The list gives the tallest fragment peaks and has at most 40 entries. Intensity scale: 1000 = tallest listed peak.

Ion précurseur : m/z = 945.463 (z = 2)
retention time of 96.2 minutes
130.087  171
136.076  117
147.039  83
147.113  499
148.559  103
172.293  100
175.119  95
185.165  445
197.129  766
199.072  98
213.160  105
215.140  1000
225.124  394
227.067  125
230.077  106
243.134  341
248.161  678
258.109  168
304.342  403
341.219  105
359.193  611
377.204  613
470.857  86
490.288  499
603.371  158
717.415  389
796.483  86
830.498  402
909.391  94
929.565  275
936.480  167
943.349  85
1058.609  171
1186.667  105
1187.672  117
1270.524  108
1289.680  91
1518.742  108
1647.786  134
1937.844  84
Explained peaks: y1+ +K = 147.113, y2+ +T = 248.161, y3+ +E = 377.204, y4+ +I = 490.288, y5+ +L = 603.371, y6+ +N = 717.415, y7+ +L = 830.498, y8+ +V = 929.565, y9+ +E = 1058.609, y10+ +Q = 1186.667, y11+ +C = 1289.680, y13+ +DN = 1518.742, y14+ +E = 1647.786, b2+ +EL = 243.134, y1-NH3+ = 130.087, y3-H2O+ = 359.193, b2-H2O+ = 225.124, b8-H2O+ = 943.349, b11-NH3+ = 1270.524, a2+ = 215.140, internal VL-CO = 185.165, internal VL = 213.160, internal DN = 230.077, internal QE = 258.109, internal LNL = 341.219, y10+ iso1 = 1187.672
Top candidate: ELEDNCQEVLNLIETK 99%
Mods: none | Elemental formula: C79H132N20O31S | Calculated monoisotopic mass: 1888.9088 Da | Bonds covered: 13 of 15 | Residues the ladder does not order: E1-L2, D4-N5

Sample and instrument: Protein cleavage by trypsin. MS/MS acquired on Q Exactive.